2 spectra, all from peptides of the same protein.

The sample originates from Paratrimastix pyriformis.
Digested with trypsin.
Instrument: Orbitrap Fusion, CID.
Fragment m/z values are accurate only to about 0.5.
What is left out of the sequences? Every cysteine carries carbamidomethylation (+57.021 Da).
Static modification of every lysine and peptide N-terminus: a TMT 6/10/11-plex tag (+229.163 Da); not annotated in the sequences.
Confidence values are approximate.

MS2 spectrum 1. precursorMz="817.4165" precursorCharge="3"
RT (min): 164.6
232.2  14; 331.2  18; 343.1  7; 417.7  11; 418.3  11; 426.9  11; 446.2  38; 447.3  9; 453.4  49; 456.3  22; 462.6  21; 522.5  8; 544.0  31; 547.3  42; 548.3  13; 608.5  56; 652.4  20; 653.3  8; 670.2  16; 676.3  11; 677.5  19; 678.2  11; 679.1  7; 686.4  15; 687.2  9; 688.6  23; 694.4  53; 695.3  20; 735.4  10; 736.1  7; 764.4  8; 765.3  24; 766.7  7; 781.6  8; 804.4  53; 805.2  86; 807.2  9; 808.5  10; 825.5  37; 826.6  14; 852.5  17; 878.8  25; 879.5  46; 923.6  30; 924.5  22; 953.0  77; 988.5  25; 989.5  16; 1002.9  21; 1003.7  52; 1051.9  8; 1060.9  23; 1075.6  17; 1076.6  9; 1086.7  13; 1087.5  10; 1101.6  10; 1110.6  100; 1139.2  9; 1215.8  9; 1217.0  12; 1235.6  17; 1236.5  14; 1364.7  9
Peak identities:
y2 232.2
y3 331.2
b1 343.1
y4 446.2
y4 M+1 447.3
b2 456.3
b8^2 544.0
y5 547.3
y5 M+1 548.3
b9^2 608.5
b4 652.4
b4 M+1 653.3
y6-H2O 676.3
b10^2 688.6
y6 694.4
y6 M+1 695.3
y12^2 764.4
b12-H2O^2 804.4
y7-NH3 808.5
y7 825.5
y7 M+1 826.6
b6 852.5
b13^2 878.8
b7 923.6
b7 M+1 924.5
b14^2 953.0
y8 988.5
y8 M+1 989.5
b15^2 1002.9
b16^2 1060.9
y9 1075.6
y9 M+1 1076.6
b8 1086.7
b8 M+1 1087.5
b9 1215.8
y10 1235.6
y10 M+1 1236.5
y11 1364.7
Best hit: LLPVLSAYECSYMFTDVGR (prob. 0.99)

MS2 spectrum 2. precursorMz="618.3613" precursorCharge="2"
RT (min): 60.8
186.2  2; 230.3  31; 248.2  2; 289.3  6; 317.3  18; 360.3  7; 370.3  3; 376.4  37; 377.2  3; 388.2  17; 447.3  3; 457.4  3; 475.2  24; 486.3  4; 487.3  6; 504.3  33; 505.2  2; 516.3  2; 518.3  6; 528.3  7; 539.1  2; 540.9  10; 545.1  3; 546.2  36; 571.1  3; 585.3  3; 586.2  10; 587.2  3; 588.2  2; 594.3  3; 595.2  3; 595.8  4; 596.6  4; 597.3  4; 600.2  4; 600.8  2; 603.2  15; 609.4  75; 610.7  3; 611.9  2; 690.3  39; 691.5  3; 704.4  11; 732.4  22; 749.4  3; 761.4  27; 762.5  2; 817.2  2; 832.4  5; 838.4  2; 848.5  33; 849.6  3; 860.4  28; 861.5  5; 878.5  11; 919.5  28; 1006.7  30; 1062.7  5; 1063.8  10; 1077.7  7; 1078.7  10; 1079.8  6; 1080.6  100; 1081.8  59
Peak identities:
a1 289.3
b1 317.3
a2 360.3
b2-H2O 370.3
y1 376.4
y1 M+1 377.2
b2 388.2
a3 447.3
b3 475.2
y2-H2O 486.3
y2-NH3 487.3
y2 504.3
y2 M+1 505.2
a4 518.3
b4-H2O 528.3
b4 546.2
p-H2O^2 609.4
y3 690.3
y3 M+1 691.5
a5 704.4
b5 732.4
y4 761.4
y4 M+1 762.5
a6 832.4
y5 848.5
y5 M+1 849.6
b6 860.4
b6 M+1 861.5
y6 919.5
Best hit: SASAWQK (prob. 0.99)

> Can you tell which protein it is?
Highly reducing polyketide synthase sdnO (PAPYR_8743, A0ABQ8UFG9).